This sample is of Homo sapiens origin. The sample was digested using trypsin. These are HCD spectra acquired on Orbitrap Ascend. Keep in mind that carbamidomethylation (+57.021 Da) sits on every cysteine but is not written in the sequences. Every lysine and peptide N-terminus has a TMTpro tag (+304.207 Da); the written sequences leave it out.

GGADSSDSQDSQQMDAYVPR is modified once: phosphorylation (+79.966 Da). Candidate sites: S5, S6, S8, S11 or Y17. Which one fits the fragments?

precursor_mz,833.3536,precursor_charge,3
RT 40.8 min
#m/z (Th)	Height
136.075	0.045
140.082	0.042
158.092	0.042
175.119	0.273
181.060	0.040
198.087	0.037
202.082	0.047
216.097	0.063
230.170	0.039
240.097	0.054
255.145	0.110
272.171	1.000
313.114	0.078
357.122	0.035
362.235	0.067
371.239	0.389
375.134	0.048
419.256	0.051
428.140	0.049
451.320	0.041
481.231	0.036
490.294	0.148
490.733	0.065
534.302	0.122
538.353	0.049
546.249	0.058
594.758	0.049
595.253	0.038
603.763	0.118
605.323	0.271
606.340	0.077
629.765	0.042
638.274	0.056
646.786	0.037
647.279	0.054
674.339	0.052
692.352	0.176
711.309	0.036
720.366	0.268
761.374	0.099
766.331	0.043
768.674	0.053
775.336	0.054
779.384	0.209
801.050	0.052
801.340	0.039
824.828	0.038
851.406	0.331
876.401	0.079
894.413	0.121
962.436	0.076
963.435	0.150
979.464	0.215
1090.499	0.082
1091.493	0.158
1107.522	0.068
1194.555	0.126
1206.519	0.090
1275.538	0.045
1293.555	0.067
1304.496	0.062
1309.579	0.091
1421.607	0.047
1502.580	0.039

Putting the modification on S8 matches b6 at 779.384 and b7 at 894.413; putting it on S6 does not. Fits S8, not S5: b5 at 692.352, b6 at 779.384 and b7 at 894.413. Modification at S8 explains y10 at 1194.555, b10 at 1304.496 and y11 at 1309.579; modification at S11 does not. The modification lies on S8, hence GGADSSDS[+79.9663]QDSQQMDAYVPR.

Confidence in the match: 0.99
Peak identities: 136.08 = imm(Y); 158.09 = y1-NH3; 175.12 = y1; 198.09 = internal SQ-H2O; 216.10 = internal SQ; 255.15 = y2-NH3; 272.17 = y2; 362.24 = b1; 371.24 = y3; 375.13 = internal QMD; 419.26 = b2; 481.23 = y8-H2O²⁺; 490.29 = b3; 534.30 = y4; 605.32 = b4; 646.79 = y11-NH3²⁺; 674.34 = b5-H2O; 692.35 = b5; 720.37 = y6; 761.37 = b6-H2O; 779.38 = b6; 851.41 = y7; 876.40 = b7-H2O; 894.41 = b7; 962.44 = y8-NH3; 963.44 = b8-H3PO4; 979.46 = y8; 1090.50 = y9-NH3; 1091.49 = b9-H3PO4; 1107.52 = y9; 1194.56 = y10; 1206.52 = b10-H3PO4; 1293.56 = b11-H3PO4; 1304.50 = b10; 1309.58 = y11; 1421.61 = b12-H3PO4